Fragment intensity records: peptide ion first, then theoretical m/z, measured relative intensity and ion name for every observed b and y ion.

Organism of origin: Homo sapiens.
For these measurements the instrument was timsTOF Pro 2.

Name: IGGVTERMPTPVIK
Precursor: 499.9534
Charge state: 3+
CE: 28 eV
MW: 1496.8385
M/Z	I	annotation
228.134	7	b3
260.197	9	y2
359.265	7	y3
456.318	10	y4
471.247	7	b9^2+
535.805	10	y9^2+
557.366	5	y5
570.298	14	b11^2+
586.329	26	y10^2+
619.832	6	b12^2+
635.863	6	y11^2+
654.419	9	y6
664.374	40	y12^2+
692.884	100	y13^2+
713.394	2	b7
785.459	4	y7
844.435	3	b8
941.560	5	y8
1042.535	1	b10
1070.603	5	y9
1171.650	7	y10
1238.656	1	b12

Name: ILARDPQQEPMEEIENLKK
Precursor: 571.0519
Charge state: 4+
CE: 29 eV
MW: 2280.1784
M/Z	I	annotation
227.175	65	b2
275.208	26	y2
388.292	57	y3
502.335	42	y4
526.280	72	b9^2+
569.341	68	b5
615.824	100	y10^2+
631.377	48	y5
640.327	55	b11^2+
666.393	38	b6
680.345	53	y11^2+
744.374	74	y12^2+
744.461	80	y6
794.452	38	b7
873.504	31	y7
922.510	23	b8
1002.547	47	y8
1051.553	38	b9
1133.587	38	y9
1230.640	24	y10
1359.682	43	y11

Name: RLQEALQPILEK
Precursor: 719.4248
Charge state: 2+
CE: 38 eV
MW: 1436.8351
M/Z	I	annotation
389.239	66	y3
398.251	50	b3
527.294	39	b4
598.331	51	b5
599.376	100	y5
711.415	63	b6
727.435	13	y6
839.473	57	b7
840.519	19	y7
1040.599	29	y9
1049.610	40	b9
1162.694	17	b10
1168.657	39	y10
1281.741	12	y11
1291.737	18	b11

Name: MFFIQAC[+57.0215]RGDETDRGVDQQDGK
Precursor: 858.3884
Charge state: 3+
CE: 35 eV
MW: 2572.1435
M/Z	I	annotation
501.752	100	y9^2+
575.278	71	y5
609.789	93	y11^2+
674.310	74	y12^2+
999.943	76	b17^2+
1185.516	69	b20^2+
1226.545	15	b10

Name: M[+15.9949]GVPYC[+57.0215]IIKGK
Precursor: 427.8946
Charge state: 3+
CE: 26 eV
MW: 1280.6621
M/Z	I	annotation
204.134	54	y2
304.133	69	b3
332.229	62	y3
445.313	78	y4
489.776	68	y8^2+
539.775	96	b9^2+
558.397	66	y5
718.428	100	y6
724.279	64	b6
881.491	50	y7
978.544	36	y8

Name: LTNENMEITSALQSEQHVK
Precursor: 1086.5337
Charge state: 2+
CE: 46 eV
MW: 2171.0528
M/Z	I	annotation
458.225	63	b4
511.299	57	y4
727.373	100	y6
1126.585	9	y10
1340.717	65	y12
1445.694	53	b13
1469.759	55	y13

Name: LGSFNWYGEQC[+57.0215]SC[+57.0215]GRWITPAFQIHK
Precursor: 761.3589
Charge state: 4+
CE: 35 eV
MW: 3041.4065
M/Z	I	annotation
284.172	81	y2
420.740	59	y7^2+
471.264	26	y8^2+
519.256	81	b5
525.314	75	y4
672.383	41	y5
705.336	43	b6
727.407	86	y12^2+
743.420	50	y6
807.422	60	y13^2+
840.473	39	y7
850.938	86	y14^2+
868.399	13	b7
901.872	73	b15^2+
925.420	35	b8
930.953	100	y15^2+
941.520	51	y8
994.912	59	b16^2+
994.983	46	y16^2+
1051.454	75	b17^2+
1054.463	34	b9
1059.504	60	y17^2+
1088.015	57	y18^2+
1101.978	80	b18^2+
1169.546	38	y19^2+
1182.521	38	b10
1186.023	62	b20^2+
1262.586	99	y20^2+
1323.586	14	b22^2+

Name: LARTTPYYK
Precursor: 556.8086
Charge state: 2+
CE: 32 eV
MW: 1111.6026
M/Z	I	annotation
310.176	61	y2
442.277	42	b4
473.239	31	y3
543.325	100	b5
570.292	67	y4
640.378	18	b6
671.340	61	y5
803.441	56	b7
928.489	55	y7
966.504	82	b8
999.526	44	y8

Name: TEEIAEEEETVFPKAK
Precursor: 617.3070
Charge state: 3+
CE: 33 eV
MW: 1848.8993
M/Z	I	annotation
218.150	19	y2
231.098	46	b2
346.245	24	y3
360.140	37	b3
395.745	5	y7^2+
443.298	100	y4
473.224	33	b4
524.787	24	y9^2+
544.261	37	b5
589.309	15	y10^2+
590.366	22	y5
653.830	33	y11^2+
673.304	22	b6
689.348	33	y12^2+
689.434	31	y6
745.891	43	y13^2+
790.482	58	y7
802.346	35	b7
810.412	24	y14^2+
919.525	19	y8
931.389	14	b8
1048.567	11	y9
1060.432	6	b9
1177.610	33	y10
1306.652	10	y11
1377.690	9	y12

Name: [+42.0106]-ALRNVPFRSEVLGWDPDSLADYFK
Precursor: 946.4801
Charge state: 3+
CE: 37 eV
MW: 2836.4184
M/Z	I	annotation
294.181	55	y2
457.245	55	y3
572.271	27	y4
656.362	100	b11^2+
712.904	66	b12^2+
843.425	59	y7
891.968	61	b15^2+
940.494	42	b16^2+
1055.504	70	y9
1191.098	59	b21^2+

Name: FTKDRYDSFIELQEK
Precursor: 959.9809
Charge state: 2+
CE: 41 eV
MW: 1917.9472
M/Z	I	annotation
404.214	51	y3
492.245	61	b4
517.298	74	y4
646.341	100	y5
648.346	17	b5
811.410	54	b6
926.437	43	b7
1273.621	30	b10
1402.664	25	b11

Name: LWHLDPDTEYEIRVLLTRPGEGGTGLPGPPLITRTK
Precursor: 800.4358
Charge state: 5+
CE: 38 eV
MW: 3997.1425
M/Z	I	annotation
333.174	12	b5^2+
414.769	18	y7^2+
437.230	24	b3
463.295	100	y8^2+
491.806	44	y9^2+
505.309	22	y4
540.332	36	y10^2+
550.314	20	b4
596.874	20	y11^2+
618.393	21	y5
665.341	23	b5
704.420	16	y14^2+
731.477	18	y6
797.452	42	y16^2+
828.530	46	y7
877.420	23	b7
925.583	24	y8
952.539	34	y19^2+
982.604	21	y9
1079.657	16	y10
1107.510	6	b9
1399.616	17	b11

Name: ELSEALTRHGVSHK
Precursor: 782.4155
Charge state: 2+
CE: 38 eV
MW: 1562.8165
M/Z	I	annotation
284.172	84	y2
459.209	52	b4
527.294	94	y5
530.246	52	b5
664.353	100	y6
820.454	83	y7
1034.585	60	y9
1037.537	38	b9
1193.627	60	b11
1280.659	45	b12
1321.697	42	y12

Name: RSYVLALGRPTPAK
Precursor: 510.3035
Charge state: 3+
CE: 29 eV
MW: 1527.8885
M/Z	I	annotation
315.203	31	y3
407.204	28	b3
455.777	36	y9^2+
506.272	38	b4
508.804	29	b9^2+
512.319	30	y10^2+
513.303	46	y5
557.330	29	b10^2+
607.854	92	b11^2+
619.356	64	b5
656.380	30	b12^2+
669.404	34	y6
686.901	12	y13^2+
690.393	49	b6
691.899	100	b13^2+
726.426	58	y7
803.477	23	b7
839.510	34	y8
860.499	23	b8
910.547	13	y9
1023.631	41	y10
1113.653	15	b10
1285.763	2	y12